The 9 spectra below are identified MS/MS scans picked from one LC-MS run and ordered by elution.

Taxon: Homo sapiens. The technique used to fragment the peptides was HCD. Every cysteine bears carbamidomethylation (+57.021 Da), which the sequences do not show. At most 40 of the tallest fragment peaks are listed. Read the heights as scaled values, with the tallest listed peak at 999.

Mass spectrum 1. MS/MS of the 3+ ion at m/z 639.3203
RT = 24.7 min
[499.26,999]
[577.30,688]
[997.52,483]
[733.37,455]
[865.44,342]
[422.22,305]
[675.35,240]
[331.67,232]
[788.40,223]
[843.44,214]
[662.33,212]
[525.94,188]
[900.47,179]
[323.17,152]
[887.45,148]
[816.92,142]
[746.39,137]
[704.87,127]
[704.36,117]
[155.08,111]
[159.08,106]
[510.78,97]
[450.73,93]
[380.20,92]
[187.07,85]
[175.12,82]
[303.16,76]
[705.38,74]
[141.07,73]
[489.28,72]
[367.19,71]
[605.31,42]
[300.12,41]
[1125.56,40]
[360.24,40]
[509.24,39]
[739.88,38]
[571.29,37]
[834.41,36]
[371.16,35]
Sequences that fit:
1. GEPGPAGPQGAPGPAGEEGKR [90%]
Measured neutral mass: 1914.939 Da
Fragment matches:
[499.26,999] (y10^2)
[577.30,688] (y19^3)
[997.52,483] (y10)
[733.37,455] (?)
[865.44,342] (y19^2)
[422.22,305] (y8^2)
[675.35,240] (y6)
[331.67,232] (?)
[788.40,223] (y17^2)
[843.44,214] (y8)
[662.33,212] (?)
[525.94,188] (?)
[900.47,179] (y9)
[323.17,152] (internal-PGPA)
[887.45,148] (?)
[816.92,142] (y18^2)
[746.39,137] (y7)
[704.87,127] (?)
[704.36,117] (y15^2)
[155.08,111] (internal-PG)
[159.08,106] (a2)
[510.78,97] (?)
[450.73,93] (y9^2)
[380.20,92] (internal-PGPAG)
[187.07,85] (b2)
[175.12,82] (y1)
[303.16,76] (?)
[705.38,74] (?)
[141.07,73] (?)
[489.28,72] (y4)
[367.19,71] (?)
[605.31,42] (?)
[300.12,41] (?)
[1125.56,40] (?)
[360.24,40] (y3)
[509.24,39] (b6)
[739.88,38] (y16^2)
[571.29,37] (?)
[834.41,36] (?)
[371.16,35] (?)

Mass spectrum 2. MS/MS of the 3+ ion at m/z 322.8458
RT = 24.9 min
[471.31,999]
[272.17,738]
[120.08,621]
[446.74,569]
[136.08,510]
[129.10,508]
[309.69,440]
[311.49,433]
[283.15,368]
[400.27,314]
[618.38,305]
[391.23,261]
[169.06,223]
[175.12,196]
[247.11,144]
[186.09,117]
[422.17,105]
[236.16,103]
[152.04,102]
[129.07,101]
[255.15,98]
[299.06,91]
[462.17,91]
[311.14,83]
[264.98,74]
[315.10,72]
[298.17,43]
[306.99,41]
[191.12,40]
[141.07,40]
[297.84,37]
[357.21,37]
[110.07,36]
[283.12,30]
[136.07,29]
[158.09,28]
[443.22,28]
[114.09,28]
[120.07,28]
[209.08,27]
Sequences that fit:
1. GQYFAKPR [99%]
Measured neutral mass: 965.516 Da
Fragment matches:
[471.31,999] (y4)
[272.17,738] (y2)
[120.08,621] (imm. F)
[446.74,569] (y7-17^2)
[136.08,510] (imm. Y)
[129.10,508] (?)
[309.69,440] (y5^2)
[311.49,433] (?)
[283.15,368] (internal-YF-28)
[400.27,314] (y3)
[618.38,305] (y5)
[391.23,261] (y6^2)
[169.06,223] (b2-17)
[175.12,196] (y1)
[247.11,144] (?)
[186.09,117] (b2)
[422.17,105] (?)
[236.16,103] (y4^2)
[152.04,102] (?)
[129.07,101] (?)
[255.15,98] (y2-17)
[299.06,91] (?)
[462.17,91] (?)
[311.14,83] (internal-YF)
[264.98,74] (?)
[315.10,72] (?)
[298.17,43] (?)
[306.99,41] (?)
[191.12,40] (?)
[141.07,40] (?)
[297.84,37] (?)
[357.21,37] (?)
[110.07,36] (?)
[283.12,30] (?)
[136.07,29] (?)
[158.09,28] (a2)
[443.22,28] (?)
[114.09,28] (?)
[120.07,28] (?)
[209.08,27] (?)

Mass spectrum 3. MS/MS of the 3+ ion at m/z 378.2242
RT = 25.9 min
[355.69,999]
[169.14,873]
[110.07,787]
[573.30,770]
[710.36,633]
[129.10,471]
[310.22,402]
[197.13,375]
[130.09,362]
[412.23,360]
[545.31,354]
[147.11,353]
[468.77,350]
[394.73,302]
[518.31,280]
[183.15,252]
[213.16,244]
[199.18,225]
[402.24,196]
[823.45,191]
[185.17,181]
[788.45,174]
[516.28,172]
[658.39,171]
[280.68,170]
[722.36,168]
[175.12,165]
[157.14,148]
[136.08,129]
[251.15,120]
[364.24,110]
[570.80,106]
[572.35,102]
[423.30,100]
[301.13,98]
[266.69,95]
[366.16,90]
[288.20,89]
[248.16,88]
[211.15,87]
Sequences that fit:
1. PVLIHGNGPTK [99%]
Measured neutral mass: 1131.651 Da
Fragment matches:
[355.69,999] (y7^2)
[169.14,873] (a2)
[110.07,787] (imm. H)
[573.30,770] (y6)
[710.36,633] (y7)
[129.10,471] (y1-18)
[310.22,402] (b3)
[197.13,375] (b2)
[130.09,362] (y1-17)
[412.23,360] (y8^2)
[545.31,354] (?)
[147.11,353] (y1)
[468.77,350] (y9^2)
[394.73,302] (b8^2)
[518.31,280] (y10^2)
[183.15,252] (?)
[213.16,244] (internal-VL)
[199.18,225] (?)
[402.24,196] (y4)
[823.45,191] (y8)
[185.17,181] (internal-VL-28)
[788.45,174] (b8)
[516.28,172] (y5)
[658.39,171] (?)
[280.68,170] (b5^2)
[722.36,168] (?)
[175.12,165] (?)
[157.14,148] (?)
[136.08,129] (?)
[251.15,120] (internal-IH)
[364.24,110] (internal-LIH)
[570.80,106] (?)
[572.35,102] (?)
[423.30,100] (b4)
[301.13,98] (?)
[266.69,95] (?)
[366.16,90] (internal-HGNG)
[288.20,89] (?)
[248.16,88] (y2)
[211.15,87] (?)

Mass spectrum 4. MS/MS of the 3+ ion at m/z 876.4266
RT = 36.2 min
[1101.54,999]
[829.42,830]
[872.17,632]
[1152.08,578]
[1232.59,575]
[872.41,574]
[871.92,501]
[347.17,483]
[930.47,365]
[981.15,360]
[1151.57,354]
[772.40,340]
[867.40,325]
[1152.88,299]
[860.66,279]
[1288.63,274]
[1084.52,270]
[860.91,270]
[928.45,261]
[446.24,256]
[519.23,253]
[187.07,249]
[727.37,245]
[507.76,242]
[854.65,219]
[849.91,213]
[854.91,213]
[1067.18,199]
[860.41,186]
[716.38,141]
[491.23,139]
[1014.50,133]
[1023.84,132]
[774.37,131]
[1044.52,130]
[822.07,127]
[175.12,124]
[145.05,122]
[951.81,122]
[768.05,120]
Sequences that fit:
1. [+42.0106]-LPGEKGPRGEQGFMGNTGPTGAVGDR [90%]
Measured neutral mass: 2626.258 Da
Fragment matches:
[1101.54,999] (y12)
[829.42,830] (y9)
[872.17,632] (?)
[1152.08,578] (?)
[1232.59,575] (y13)
[872.41,574] (?)
[871.92,501] (?)
[347.17,483] (y3)
[930.47,365] (y10)
[981.15,360] (?)
[1151.57,354] (?)
[772.40,340] (y8)
[867.40,325] (y18-17^2)
[1152.88,299] (?)
[860.66,279] (?)
[1288.63,274] (?)
[1084.52,270] (y12-17)
[860.91,270] (?)
[928.45,261] (b18^2)
[446.24,256] (y4)
[519.23,253] (?)
[187.07,249] (?)
[727.37,245] (?)
[507.76,242] (?)
[854.65,219] (?)
[849.91,213] (?)
[854.91,213] (?)
[1067.18,199] (?)
[860.41,186] (?)
[716.38,141] (?)
[491.23,139] (?)
[1014.50,133] (?)
[1023.84,132] (?)
[774.37,131] (y16-17^2)
[1044.52,130] (y11)
[822.07,127] (?)
[175.12,124] (y1)
[145.05,122] (?)
[951.81,122] (?)
[768.05,120] (?)

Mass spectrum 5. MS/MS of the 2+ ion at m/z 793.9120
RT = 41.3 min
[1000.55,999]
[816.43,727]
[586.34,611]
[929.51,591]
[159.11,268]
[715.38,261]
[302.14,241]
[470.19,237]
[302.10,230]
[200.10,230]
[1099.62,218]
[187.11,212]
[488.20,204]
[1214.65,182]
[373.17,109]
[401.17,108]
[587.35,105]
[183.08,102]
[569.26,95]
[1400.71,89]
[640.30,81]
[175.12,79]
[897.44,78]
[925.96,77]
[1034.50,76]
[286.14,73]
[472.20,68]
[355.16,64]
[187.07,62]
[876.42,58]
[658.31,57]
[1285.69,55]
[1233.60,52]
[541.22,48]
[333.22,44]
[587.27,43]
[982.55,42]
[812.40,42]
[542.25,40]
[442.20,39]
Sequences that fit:
1. SVDADVALTEPNSLR [99%]
Measured neutral mass: 1585.809 Da
Fragment matches:
[1000.55,999] (y9)
[816.43,727] (y7)
[586.34,611] (y5)
[929.51,591] (y8)
[159.11,268] (a2)
[715.38,261] (y6)
[302.14,241] (b3)
[470.19,237] (b5-18)
[302.10,230] (internal-DAD)
[200.10,230] (?)
[1099.62,218] (y10)
[187.11,212] (b2)
[488.20,204] (b5)
[1214.65,182] (y11)
[373.17,109] (b4)
[401.17,108] (internal-VDAD)
[587.35,105] (?)
[183.08,102] (?)
[569.26,95] (b6-18)
[1400.71,89] (y13)
[640.30,81] (b7-18)
[175.12,79] (y1)
[897.44,78] (?)
[925.96,77] (?)
[1034.50,76] (?)
[286.14,73] (internal-VDA)
[472.20,68] (?)
[355.16,64] (b4-18)
[187.07,62] (internal-DA)
[876.42,58] (?)
[658.31,57] (b7)
[1285.69,55] (y12)
[1233.60,52] (?)
[541.22,48] (?)
[333.22,44] (?)
[587.27,43] (b6)
[982.55,42] (y9-18)
[812.40,42] (?)
[542.25,40] (?)
[442.20,39] (internal-TEPN)

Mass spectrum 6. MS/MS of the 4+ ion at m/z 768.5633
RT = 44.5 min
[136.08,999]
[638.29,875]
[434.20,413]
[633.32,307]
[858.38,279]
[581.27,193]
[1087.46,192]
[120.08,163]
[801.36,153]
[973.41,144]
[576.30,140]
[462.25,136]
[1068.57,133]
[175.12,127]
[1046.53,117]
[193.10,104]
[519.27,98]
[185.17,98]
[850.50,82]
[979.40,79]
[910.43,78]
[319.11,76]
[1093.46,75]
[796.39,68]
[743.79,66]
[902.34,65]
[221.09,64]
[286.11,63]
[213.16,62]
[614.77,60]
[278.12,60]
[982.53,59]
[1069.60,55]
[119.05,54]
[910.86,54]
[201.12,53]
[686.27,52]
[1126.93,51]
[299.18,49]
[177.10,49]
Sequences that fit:
1. [+42.0106]-RRGAYGGGYGGYDDYNGYNDGYGFGSDR [90%]
Measured neutral mass: 3070.224 Da
Fragment matches:
[136.08,999] (imm. Y)
[638.29,875] (y6)
[434.20,413] (y4)
[633.32,307] (?)
[858.38,279] (y8)
[581.27,193] (y5)
[1087.46,192] (y10)
[120.08,163] (imm. F)
[801.36,153] (y7)
[973.41,144] (y9)
[576.30,140] (?)
[462.25,136] (?)
[1068.57,133] (?)
[175.12,127] (y1)
[1046.53,117] (?)
[193.10,104] (internal-YG-28)
[519.27,98] (?)
[185.17,98] (?)
[850.50,82] (?)
[979.40,79] (?)
[910.43,78] (?)
[319.11,76] (?)
[1093.46,75] (?)
[796.39,68] (?)
[743.79,66] (?)
[902.34,65] (?)
[221.09,64] (internal-YG)
[286.11,63] (?)
[213.16,62] (?)
[614.77,60] (?)
[278.12,60] (internal-YN)
[982.53,59] (?)
[1069.60,55] (?)
[119.05,54] (?)
[910.86,54] (?)
[201.12,53] (?)
[686.27,52] (?)
[1126.93,51] (?)
[299.18,49] (?)
[177.10,49] (?)

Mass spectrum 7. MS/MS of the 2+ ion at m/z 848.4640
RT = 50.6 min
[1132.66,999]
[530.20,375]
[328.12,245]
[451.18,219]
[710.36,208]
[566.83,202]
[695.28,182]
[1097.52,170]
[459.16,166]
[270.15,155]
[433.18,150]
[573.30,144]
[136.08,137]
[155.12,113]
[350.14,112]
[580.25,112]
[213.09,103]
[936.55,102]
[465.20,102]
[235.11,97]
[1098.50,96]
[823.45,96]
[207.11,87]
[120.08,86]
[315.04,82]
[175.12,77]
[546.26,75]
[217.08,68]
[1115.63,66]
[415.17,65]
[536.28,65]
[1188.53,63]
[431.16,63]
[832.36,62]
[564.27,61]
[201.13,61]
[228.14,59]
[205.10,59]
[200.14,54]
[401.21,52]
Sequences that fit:
1. AYDTLPVLIHGNGPTK [90%]
Measured neutral mass: 1694.913 Da
Fragment matches:
[1132.66,999] (y11)
[530.20,375] (?)
[328.12,245] (?)
[451.18,219] (b4)
[710.36,208] (y7)
[566.83,202] (y11^2)
[695.28,182] (?)
[1097.52,170] (?)
[459.16,166] (?)
[270.15,155] (?)
[433.18,150] (b4-18)
[573.30,144] (y6)
[136.08,137] (imm. Y)
[155.12,113] (?)
[350.14,112] (b3)
[580.25,112] (?)
[213.09,103] (?)
[936.55,102] (y9)
[465.20,102] (?)
[235.11,97] (b2)
[1098.50,96] (?)
[823.45,96] (y8)
[207.11,87] (a2)
[120.08,86] (?)
[315.04,82] (?)
[175.12,77] (?)
[546.26,75] (b5-18)
[217.08,68] (internal-DT)
[1115.63,66] (y11-17)
[415.17,65] (?)
[536.28,65] (a5)
[1188.53,63] (?)
[431.16,63] (?)
[832.36,62] (?)
[564.27,61] (b5)
[201.13,61] (?)
[228.14,59] (?)
[205.10,59] (?)
[200.14,54] (?)
[401.21,52] (?)

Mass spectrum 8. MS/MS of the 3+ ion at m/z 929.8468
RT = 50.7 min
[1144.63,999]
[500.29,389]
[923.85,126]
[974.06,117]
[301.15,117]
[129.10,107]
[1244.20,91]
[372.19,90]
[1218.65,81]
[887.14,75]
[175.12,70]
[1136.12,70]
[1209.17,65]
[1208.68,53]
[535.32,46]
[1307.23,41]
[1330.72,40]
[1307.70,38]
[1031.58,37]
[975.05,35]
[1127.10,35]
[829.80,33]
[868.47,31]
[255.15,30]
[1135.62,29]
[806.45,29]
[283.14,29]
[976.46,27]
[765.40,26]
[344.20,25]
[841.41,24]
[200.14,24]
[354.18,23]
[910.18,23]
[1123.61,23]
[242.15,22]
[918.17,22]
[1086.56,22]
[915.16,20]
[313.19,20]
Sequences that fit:
1. KGDAKPEDNLLVLTVATKETEGFRR [90%]
Measured neutral mass: 2786.519 Da
Fragment matches:
[1144.63,999] (y20^2)
[500.29,389] (b5)
[923.85,126] (parent-18^3)
[974.06,117] (y17^2)
[301.15,117] (b3)
[129.10,107] (?)
[1244.20,91] (y22^2)
[372.19,90] (b4)
[1218.65,81] (?)
[887.14,75] (y24^3)
[175.12,70] (y1)
[1136.12,70] (y20-18^2 iso1)
[1209.17,65] (?)
[1208.68,53] (y21^2)
[535.32,46] (y4)
[1307.23,41] (?)
[1330.72,40] (?)
[1307.70,38] (?)
[1031.58,37] (y18^2)
[975.05,35] (?)
[1127.10,35] (?)
[829.80,33] (y22^3)
[868.47,31] (?)
[255.15,30] (?)
[1135.62,29] (y20-18^2)
[806.45,29] (?)
[283.14,29] (b3-18)
[976.46,27] (?)
[765.40,26] (y6)
[344.20,25] (a4)
[841.41,24] (b8)
[200.14,24] (internal-AK)
[354.18,23] (b4-18)
[910.18,23] (?)
[1123.61,23] (?)
[242.15,22] (?)
[918.17,22] (?)
[1086.56,22] (?)
[915.16,20] (?)
[313.19,20] (?)

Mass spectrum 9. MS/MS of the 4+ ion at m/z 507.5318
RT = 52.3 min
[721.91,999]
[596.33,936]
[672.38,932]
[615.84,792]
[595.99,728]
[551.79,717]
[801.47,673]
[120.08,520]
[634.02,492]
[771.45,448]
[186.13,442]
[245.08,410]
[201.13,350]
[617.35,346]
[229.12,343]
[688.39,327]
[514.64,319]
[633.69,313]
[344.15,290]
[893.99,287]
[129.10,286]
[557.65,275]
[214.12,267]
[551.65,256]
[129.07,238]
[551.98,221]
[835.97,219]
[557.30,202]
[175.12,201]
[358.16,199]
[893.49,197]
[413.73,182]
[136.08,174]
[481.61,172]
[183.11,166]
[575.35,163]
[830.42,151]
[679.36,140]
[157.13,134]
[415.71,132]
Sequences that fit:
1. GALDEVVLKFEMGHVRAR [99%]
Measured neutral mass: 2026.098 Da
Fragment matches:
[721.91,999] (y12^2)
[596.33,936] (y15^3 iso1)
[672.38,932] (y11^2)
[615.84,792] (y10^2)
[595.99,728] (y15^3)
[551.79,717] (y9^2)
[801.47,673] (?)
[120.08,520] (imm. F)
[634.02,492] (y16^3 iso1)
[771.45,448] (y13^2)
[186.13,442] (?)
[245.08,410] (internal-DE)
[201.13,350] (internal-LD-28)
[617.35,346] (?)
[229.12,343] (internal-LD)
[688.39,327] (?)
[514.64,319] (y13^3)
[633.69,313] (y16^3)
[344.15,290] (internal-DEV)
[893.99,287] (y15^2 iso1)
[129.10,286] (?)
[557.65,275] (y14^3)
[214.12,267] (?)
[551.65,256] (?)
[129.07,238] (b2)
[551.98,221] (?)
[835.97,219] (y14^2)
[557.30,202] (?)
[175.12,201] (y1)
[358.16,199] (internal-LDE)
[893.49,197] (y15^2)
[413.73,182] (y7^2)
[136.08,174] (?)
[481.61,172] (y12^3)
[183.11,166] (?)
[575.35,163] (?)
[830.42,151] (?)
[679.36,140] (?)
[157.13,134] (?)
[415.71,132] (?)